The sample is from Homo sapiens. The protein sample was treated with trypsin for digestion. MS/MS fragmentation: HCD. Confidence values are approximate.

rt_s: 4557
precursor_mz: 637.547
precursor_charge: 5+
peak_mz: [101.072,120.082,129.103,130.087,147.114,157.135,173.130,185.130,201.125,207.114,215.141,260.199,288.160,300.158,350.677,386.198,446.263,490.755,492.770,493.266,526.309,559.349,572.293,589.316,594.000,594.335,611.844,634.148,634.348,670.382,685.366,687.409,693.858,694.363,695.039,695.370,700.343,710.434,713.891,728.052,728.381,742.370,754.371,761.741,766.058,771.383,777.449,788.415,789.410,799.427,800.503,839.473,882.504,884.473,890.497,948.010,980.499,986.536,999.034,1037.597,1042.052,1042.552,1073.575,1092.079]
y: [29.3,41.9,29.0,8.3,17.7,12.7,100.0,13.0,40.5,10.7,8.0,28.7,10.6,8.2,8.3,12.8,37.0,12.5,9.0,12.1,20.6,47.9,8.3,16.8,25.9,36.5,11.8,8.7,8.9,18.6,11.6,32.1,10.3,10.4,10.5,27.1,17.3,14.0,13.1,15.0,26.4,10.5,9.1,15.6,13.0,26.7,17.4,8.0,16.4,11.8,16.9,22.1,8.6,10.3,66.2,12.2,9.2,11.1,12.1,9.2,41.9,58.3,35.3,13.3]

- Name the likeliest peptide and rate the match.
  QGFKQQALTVSTDPEHRFELALQLGELK (confidence 0.99)

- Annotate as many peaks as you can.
  147.114,y1 +K
260.199,y2 +L
446.263,y4 +GE
559.349,y5 +L
687.409,y6 +Q
777.449,y13^2
890.497,y15^2 +PE
594.000,y15^3
948.010,y16^2 +D
1042.052,y18^2 +ST
695.039,y18^3
761.741,y20^3 +TV
589.316,b5
788.415,b7 +QA
129.103,y1-H2O
130.087,y1-NH3
670.382,y6-NH3
572.293,b5-NH3
700.343,b6-NH3
350.677,b6-NH3^2
771.383,b7-NH3
386.198,b7-NH3^2
884.473,b8-NH3
492.770,b9-H2O^2
493.266,b9-NH3^2
693.858,b13-H2O^2
101.072,a1
157.135,int. AL-CO
173.130,int. TV-CO
185.130,int. AL
201.125,int. TV
215.141,int. LT
288.160,int. TVS
300.158,int. LGE
120.082,F immonium
594.335,y15^3 isotope
694.363,b13-H2O^2 isotope
1042.552,y18^2 isotope

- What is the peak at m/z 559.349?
  m/z: 559.349 | Ion: y5 | Description: the last 5 residues (LGELK), charge 1+

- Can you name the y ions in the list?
  y1, y2, y4, y5, y6, y13, y15, y16, y18 and y20.

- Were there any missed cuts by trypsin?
  2, located after K4 and R17.

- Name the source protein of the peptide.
  Coatomer subunit beta' (COPB2, P35606), residues 628 to 655.